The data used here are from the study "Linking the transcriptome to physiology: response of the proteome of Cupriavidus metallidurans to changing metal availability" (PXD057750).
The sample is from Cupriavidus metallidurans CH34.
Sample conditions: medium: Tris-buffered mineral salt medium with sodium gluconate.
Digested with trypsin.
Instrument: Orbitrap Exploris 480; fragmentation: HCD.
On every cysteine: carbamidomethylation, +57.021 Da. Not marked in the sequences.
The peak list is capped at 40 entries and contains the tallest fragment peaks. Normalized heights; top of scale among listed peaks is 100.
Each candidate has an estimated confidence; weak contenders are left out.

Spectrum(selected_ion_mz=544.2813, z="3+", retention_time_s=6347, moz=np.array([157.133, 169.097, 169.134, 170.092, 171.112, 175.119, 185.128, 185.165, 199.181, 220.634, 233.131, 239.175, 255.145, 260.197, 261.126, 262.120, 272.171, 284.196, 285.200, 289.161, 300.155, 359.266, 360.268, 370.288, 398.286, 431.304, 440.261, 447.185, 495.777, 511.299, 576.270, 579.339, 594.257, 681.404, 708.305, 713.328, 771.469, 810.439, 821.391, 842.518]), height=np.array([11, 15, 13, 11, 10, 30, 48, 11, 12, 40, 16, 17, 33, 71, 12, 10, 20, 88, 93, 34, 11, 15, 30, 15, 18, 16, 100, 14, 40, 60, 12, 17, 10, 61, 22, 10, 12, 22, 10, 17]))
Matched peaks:
* 175.119 = y_1 +R
* 272.171 = y_2 +P
* 440.261 = y_4 +PA
* 220.634 = y_4^2
* 511.299 = y_5 +A
* 681.404 = y_7 +GI
* 810.439 = y_8 +E
* 261.126 = b_2 +M[+15.9949]L
* 447.185 = b_4 +GE
* 594.257 = b_5 +F
* 708.305 = b_6 +N
* 821.391 = b_7 +L
* 255.145 = y_2-NH3
* 233.131 = a_2
* 157.133 = int(IA-CO)
* 169.097 = int(AP)
* 171.112 = int(LG)
* 185.128 = int(IA)
* 262.120 = int(FN)
* 300.155 = int(LGE)
Possible sequences:
1. M[+15.9949]LGEFNLEGIAPAPR	high
Mods: oxidation on M1
Monoisotopic mass: 1629.8185 Da
Precursor mass error: +2.2 ppm
Organism: Cupriavidus metallidurans
Observed mass: 1629.822 Da
Residues whose order the peaks leave open: M1-L2, G3-E4, G9-I10, P12-A13